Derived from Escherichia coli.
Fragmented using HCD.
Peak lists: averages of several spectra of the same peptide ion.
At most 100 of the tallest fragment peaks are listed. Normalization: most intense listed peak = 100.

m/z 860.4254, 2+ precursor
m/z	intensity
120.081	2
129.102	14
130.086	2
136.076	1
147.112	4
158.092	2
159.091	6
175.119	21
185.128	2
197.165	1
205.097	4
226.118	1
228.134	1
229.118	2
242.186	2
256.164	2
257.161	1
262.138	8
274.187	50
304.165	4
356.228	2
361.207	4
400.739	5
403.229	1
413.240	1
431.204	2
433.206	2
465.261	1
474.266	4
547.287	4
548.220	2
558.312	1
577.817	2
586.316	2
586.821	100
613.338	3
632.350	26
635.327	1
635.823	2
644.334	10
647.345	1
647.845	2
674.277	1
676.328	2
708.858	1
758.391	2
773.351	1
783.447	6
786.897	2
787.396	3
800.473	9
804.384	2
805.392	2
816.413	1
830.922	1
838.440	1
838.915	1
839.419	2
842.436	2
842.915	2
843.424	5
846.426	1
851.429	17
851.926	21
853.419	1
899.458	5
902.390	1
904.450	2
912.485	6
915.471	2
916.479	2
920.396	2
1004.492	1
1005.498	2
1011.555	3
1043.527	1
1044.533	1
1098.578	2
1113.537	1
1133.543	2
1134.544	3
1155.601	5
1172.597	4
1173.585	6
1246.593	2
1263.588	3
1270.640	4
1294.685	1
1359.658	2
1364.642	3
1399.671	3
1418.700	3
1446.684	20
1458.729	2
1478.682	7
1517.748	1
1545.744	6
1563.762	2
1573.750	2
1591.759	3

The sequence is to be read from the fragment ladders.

With a charge of 2+, the precursor at m/z 860.4254 amounts to 1718.836 Da as a neutral molecule.

With water plus a proton (19.018) as the starting point, the y ladder from the C-terminus reads:
y1 147.112: +128.094 = K
y2 262.138: +115.026 = D
y3 361.207: +99.069 = V
y4 547.287: +186.080 = W
y5 676.328: +129.041 = E
y7 904.450: +228.122 = possibly D + L/I, or E + V (order not shown)
y8 1005.498: +101.048 = T
y9 1134.544: +129.046 = E
y10 1263.588: +129.044 = E
y11 1364.642: +101.054 = T
y12 1478.682: +114.040 = N
y13 1591.759: +113.077 = L/I
MH+ minus the last y ion: 128.08 = K

b ladder, read from the N-terminal end, beginning with a proton (1.007):
b2 242.186: +241.179 = possibly K + L/I (order not shown)
b3 356.228: +114.042 = N
b5 586.316: +230.088 = possibly E + T (order not shown)
b7 816.413: +230.097 = possibly E + T, or M + V (order not shown)
b8 915.471: +99.058 = V
b9 1044.533: +129.062 = possibly E
b10 1173.585: +129.052 = E
b11 1359.658: +186.073 = W
b12 1458.729: +99.071 = V
b13 1573.750: +115.021 = D
From: last b ion; to: whole peptide (MH+ - H2O); difference: 128.08 = K

The steps fix KLNTEETV[129.062 Da]EWVDK, where a mass stands for residues that they leave open. L = Leu or Ile.

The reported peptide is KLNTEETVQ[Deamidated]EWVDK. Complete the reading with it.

The gap of 129.062 is Q[Deamidated], calculated 129.043.
Its calculated mass is 1718.836 Da, and the precursor gives 1718.836.

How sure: 99%
Fragment matches: y1-H2O (129.102); y1-NH3 (130.086); y1 (147.112); immonium W (159.091); b2 (242.186); y2 (262.138); b3 (356.228); y3 (361.207); y4 (547.287); b5 (586.316); y11-NH3²⁺ (674.277); y5 (676.328); b13²⁺ (787.396); y6 (805.392); b7 (816.413); prec-H2O²⁺ (851.429); prec-NH3²⁺ (851.926); y7 (904.450); b8 (915.471); y8 (1005.498); b9 (1044.533); y9 (1134.544); b10-H2O (1155.601); b10 (1173.585); y10-NH3 (1246.593); y10 (1263.588); b11 (1359.658); y11 (1364.642); b12 (1458.729); y12 (1478.682); a13 (1545.744); b13 (1573.750); y13 (1591.759)